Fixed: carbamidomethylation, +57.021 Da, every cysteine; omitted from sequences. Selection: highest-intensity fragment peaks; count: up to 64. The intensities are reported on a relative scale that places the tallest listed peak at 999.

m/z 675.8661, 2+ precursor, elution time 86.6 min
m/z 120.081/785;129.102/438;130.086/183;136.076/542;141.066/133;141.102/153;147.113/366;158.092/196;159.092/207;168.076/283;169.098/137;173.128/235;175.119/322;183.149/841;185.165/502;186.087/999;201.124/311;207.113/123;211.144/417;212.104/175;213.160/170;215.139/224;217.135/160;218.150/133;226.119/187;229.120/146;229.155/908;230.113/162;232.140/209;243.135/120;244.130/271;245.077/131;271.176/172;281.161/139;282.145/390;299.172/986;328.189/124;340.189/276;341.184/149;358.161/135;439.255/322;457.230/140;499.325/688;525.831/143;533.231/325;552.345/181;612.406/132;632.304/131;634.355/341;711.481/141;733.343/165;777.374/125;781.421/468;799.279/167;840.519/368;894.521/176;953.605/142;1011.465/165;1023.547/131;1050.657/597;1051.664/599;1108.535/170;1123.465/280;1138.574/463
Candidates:
  LVDELFSITTGR, probability 99%
Mods: none
Elemental formula: C60H99N15O20
Calculated monoisotopic mass: 1349.7191 Da
Bond coverage: 7 of 11
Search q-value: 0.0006
From protein: Pumilio y domain member 6 (puf6, A0ABP0B9Y0)
Residues: 105-116
Order taken from the database: L1-V2, S7-T10
Fragment matches: F immonium (120.081); y1-NH3 (158.092); y1 (175.119); a2 (185.165); b2 (213.160); y2 (232.140); b3 (328.189); int DEL (358.161); b4 (457.230); y6 (634.355); y7 (781.421); y9 (1023.547); y10 (1138.574)

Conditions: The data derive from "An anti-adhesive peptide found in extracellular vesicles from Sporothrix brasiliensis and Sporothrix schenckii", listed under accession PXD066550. Source species: Sporothrix sp. Protease used: trypsin. Which instrument and fragmentation? Orbitrap Exploris 480 and HCD.